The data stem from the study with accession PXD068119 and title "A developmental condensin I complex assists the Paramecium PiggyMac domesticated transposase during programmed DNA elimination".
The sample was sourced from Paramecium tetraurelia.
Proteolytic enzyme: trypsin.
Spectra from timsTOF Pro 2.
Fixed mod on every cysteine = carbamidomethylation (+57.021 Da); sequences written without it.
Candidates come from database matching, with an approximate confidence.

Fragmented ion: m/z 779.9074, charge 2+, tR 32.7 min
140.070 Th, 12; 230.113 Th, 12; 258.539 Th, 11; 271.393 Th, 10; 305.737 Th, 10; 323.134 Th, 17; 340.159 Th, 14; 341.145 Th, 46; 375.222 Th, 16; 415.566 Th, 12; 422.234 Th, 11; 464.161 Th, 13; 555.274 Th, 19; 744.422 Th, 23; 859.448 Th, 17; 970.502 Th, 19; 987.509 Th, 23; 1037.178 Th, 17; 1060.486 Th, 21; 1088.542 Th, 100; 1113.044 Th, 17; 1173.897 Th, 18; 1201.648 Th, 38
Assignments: 375.222 = y3 +EVK, 744.422 = y6 +QIQ, 859.448 = y7 +D, 987.509 = y8 +Q, 1201.648 = y10 +LT, 230.113 = b2 +QT, 340.159 = b3-18, 341.145 = b3-17, 555.274 = b5-17
Proposed peptide: QTQLTQDQIQEVK, firm
Calculated monoisotopic mass: 1557.7999 Da; Intensity explained: 42%; Species: Paramecium tetraurelia; Neutral mass: 1557.800 Da; Order not fixed by the main ion series: Q1-T2, L4-T5, Q8-Q10, E11-K13